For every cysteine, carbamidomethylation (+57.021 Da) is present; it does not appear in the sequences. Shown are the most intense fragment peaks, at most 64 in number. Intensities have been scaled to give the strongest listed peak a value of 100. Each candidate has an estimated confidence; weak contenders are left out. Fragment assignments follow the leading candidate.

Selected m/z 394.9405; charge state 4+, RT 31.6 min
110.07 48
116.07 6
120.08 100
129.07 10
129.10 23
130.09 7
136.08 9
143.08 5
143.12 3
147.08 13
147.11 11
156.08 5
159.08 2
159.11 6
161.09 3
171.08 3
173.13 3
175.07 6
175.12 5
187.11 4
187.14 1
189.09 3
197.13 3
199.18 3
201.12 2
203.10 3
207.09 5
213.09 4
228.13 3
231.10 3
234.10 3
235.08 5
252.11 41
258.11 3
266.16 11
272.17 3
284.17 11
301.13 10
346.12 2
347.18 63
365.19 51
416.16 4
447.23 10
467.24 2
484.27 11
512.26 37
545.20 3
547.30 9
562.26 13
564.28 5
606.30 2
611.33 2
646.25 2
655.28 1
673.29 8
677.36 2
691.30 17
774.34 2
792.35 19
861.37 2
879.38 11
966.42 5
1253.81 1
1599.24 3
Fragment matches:
imm(H) 110.07
imm(F) 120.08
y1-H2O 129.10
y1-NH3 130.09
imm(Y) 136.08
internal SS-CO 147.08
y1 147.11
internal VS-CO 159.11
internal ST-CO 161.09
internal ST-H2O 171.08
internal SS 175.07
internal VS 187.11
internal ST 189.09
internal TE-CO 203.10
internal TE-H2O 213.09
internal NL 228.13
internal TE 231.10
b2-H2O 234.10
b2-NH3 235.08
b2 252.11
y2-H2O 266.16
y2 284.17
internal YH 301.13
internal TED 346.12
b3-H2O 347.18
b3 365.19
internal DYH 416.16
y3 447.23
a4 484.27
b4 512.26
internal EDYH 545.20
y4 562.26
b5 611.33
y5-H2O 673.29
y5 691.30
y6-H2O 774.34
y6 792.35
y7-H2O 861.37
y7 879.38
y8 966.42
Interpretation: HNLFVSSTEDYHK (confidence 99%)
Modifications: none | Chemical formula: C70H101N19O23 | Mass error: +0.7 ppm | Share of listed intensity explained: 87% | Protein: T-complex protein 1 subunit epsilon (G4VF75) | Taxon: Schistosoma mansoni | Measured neutral mass: 1575.733 Da | Order not fixed by the main ion series: H1-N2

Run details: The sample derives from Schistosoma mansoni. The sample: material: esophageal fragment; time: adult, 45 days after mouse infection. The digestion used trypsin.